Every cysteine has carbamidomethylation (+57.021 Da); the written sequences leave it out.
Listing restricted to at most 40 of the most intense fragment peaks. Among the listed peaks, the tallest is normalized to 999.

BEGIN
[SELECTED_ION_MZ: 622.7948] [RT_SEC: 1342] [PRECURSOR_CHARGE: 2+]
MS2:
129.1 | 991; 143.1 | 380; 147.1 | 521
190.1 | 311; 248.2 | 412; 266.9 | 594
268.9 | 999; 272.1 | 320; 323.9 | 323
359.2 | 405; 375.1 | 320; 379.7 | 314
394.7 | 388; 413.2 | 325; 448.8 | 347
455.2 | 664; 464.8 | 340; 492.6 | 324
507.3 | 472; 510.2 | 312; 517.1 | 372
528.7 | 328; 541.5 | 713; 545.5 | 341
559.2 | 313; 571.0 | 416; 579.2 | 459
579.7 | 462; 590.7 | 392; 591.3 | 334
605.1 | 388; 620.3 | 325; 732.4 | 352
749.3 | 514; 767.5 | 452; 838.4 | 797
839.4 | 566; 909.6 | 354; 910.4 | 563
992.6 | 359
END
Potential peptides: {"STM(ox)AAFKDETK": "secure"}
Formula: C52H85N13O20S
Mass error: -0.3 ppm
Matched intensity: 25%
Cleavages seen: 6 of 10
Protein match: Ysc84 actin-binding domain-containing protein (CHLRE_12g541550v5, A0A2K3D6V3)
Protein's organism: Chlamydomonas reinhardtii
Residues whose order the peaks leave open: S1-M3, K7-E9
What each peak is:
* 129.1 = y1-H2O
* 838.4 = y7
* 455.2 = y8++
* 147.1 = y1
* 767.5 = y6
* 248.2 = y2
* 909.6 = y8
* 620.3 = y5

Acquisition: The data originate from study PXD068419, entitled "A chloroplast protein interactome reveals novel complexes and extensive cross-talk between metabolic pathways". Species of origin: Chlamydomonas reinhardtii. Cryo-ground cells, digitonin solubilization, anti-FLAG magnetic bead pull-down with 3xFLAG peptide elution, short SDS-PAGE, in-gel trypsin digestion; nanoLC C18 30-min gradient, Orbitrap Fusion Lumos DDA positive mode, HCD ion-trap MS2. The sample: material: cells; genotype: expressing Venus-3xFLAG-tagged chloroplast protein; treatment: anti-FLAG affinity purification; medium: TP medium, air bubbling, 150 umol photons m-2 s-1 light; extract: FLAG pull-down eluate, in-gel tryptic digest. Protein digestion was performed with trypsin. The data come from Orbitrap Fusion Lumos. Fragment masses are of low resolution, good to about 0.5 m/z.